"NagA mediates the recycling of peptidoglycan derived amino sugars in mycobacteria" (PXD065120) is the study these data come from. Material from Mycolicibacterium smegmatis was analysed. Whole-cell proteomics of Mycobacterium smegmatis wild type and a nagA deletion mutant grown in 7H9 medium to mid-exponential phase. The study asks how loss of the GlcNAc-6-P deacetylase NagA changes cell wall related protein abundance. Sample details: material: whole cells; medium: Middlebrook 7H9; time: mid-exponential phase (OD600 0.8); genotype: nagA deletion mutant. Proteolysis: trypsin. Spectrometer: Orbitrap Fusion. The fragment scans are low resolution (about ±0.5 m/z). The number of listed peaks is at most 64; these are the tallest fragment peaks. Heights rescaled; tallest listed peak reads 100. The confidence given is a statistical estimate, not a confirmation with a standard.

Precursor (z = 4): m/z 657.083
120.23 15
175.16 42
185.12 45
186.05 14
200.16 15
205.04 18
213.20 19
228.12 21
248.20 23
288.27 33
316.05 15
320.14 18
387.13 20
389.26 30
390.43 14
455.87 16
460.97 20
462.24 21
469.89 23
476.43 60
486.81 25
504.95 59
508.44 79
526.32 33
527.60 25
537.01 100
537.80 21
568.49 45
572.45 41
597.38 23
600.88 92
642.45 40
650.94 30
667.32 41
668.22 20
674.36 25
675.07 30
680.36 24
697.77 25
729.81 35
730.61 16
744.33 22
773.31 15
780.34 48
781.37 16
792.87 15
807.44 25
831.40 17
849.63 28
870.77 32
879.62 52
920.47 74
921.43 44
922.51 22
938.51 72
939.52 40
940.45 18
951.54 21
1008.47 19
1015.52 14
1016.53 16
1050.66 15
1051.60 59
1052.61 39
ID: SLDHDVLSALVQFGAGPSSM[+15.9949]AHTIR
Reliability: 99%
Modified residues: oxidation on M20
Explained intensity: 52%
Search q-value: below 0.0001
Protein's organism: Mycolicibacterium smegmatis
Precursor neutral mass: 2624.303 Da
Explained peaks: {"120.23": "imm(F)", "175.16": "y1", "288.27": "y2", "316.05": "b3", "389.26": "y3", "469.89": "b9++", "508.44": "y9++", "526.32": "y4", "537.01": "y10++", "572.45": "y11++", "597.38": "y5", "600.88": "y12++", "667.32": "b6", "668.22": "b6 isotope", "674.36": "y13++", "744.33": "y6", "780.34": "b7 or b23+++", "831.40": "y7", "920.47": "b9-H2O", "921.43": "b9-H2O isotope", "938.51": "b9", "939.52": "b9 isotope", "1015.52": "y9", "1050.66": "b21++", "1051.60": "b10", "1052.61": "b10 isotope"}